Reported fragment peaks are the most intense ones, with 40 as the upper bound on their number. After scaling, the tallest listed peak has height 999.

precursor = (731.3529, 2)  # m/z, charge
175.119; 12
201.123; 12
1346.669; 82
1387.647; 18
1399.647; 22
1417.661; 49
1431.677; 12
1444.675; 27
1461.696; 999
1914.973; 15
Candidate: no reliable match

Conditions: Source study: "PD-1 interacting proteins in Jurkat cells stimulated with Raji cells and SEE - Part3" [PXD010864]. Species: Homo sapiens. Sample conditions: strain: Jurkat T cells with Raji B cells; material: cell lysate; extract: Strep-Tactin affinity purification of PD-1 complexes. The digest was prepared with trypsin. The data come from Orbitrap Fusion Lumos. The peak lists were processed by MaxQuant, which moves fragments of known charge to their 1+ m/z.